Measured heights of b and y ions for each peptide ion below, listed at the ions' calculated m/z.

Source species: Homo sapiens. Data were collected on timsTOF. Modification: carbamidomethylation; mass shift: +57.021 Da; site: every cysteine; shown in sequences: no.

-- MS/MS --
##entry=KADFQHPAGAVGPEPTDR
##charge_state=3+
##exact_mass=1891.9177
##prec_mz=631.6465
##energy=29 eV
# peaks
[771.3632,100] y7
[583.7936,67] y12(2+)
[714.3417,62] y6
[590.2933,50] b5
[652.3231,48] y13(2+)
[435.7194,46] y8(2+)
[561.7881,46] b11(2+)
[488.2463,45] y4
[590.2989,42] b12(2+)
[512.2540,41] b10(2+)
[998.4902,39] y10
[357.6745,38] y6(2+)
[448.2247,37] b8(2+)
[364.1797,32] b6(2+)
[412.7061,31] b7(2+)
[386.1852,30] y7(2+)
[727.3522,29] b6
[789.8866,28] y15(2+)
[870.4316,26] y8
[882.9186,24] y17(2+)
[703.3466,24] b14(2+)
[941.4687,23] y9
[1023.5007,21] b10
[617.2889,20] y5
[476.7354,19] b9(2+)
[952.4636,19] b9
[847.4001,18] y16(2+)
[1069.5272,16] y11
[1122.5691,16] b11
[1179.5906,12] b12
[1166.5801,12] y12
[716.3524,8] y14(2+)

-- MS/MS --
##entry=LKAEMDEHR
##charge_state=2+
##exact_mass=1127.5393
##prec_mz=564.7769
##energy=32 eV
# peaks
[887.3676,100] y7
[442.2660,48] b4
[312.1779,43] y2
[688.3334,40] b6
[687.2879,33] y5
[441.2205,28] y3
[556.2474,22] y4
[817.3760,20] b7
[313.2234,20] b3
[816.3305,18] y6
[954.4349,16] b8
[1015.4626,13] y8

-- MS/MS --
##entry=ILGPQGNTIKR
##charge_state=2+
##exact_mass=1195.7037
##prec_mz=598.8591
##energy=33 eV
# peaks
[688.4100,100] y6
[517.3456,92] y4
[303.2139,51] y2
[509.3082,43] b5
[1083.6270,43] y10
[894.5043,41] b9
[913.5214,41] y8
[970.5428,32] y9
[631.3886,23] y5
[816.4686,22] y7

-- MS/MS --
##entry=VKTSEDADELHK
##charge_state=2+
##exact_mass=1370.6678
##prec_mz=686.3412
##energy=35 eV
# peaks
[660.3199,100] b6
[731.3570,99] b7
[397.2558,83] y3
[641.3253,63] y5
[526.2984,59] y4
[1144.5117,56] y10
[827.3893,54] y7
[1043.4640,54] y9
[712.3624,50] y6
[1088.5106,43] b10
[956.4319,42] y8
[545.2930,26] b5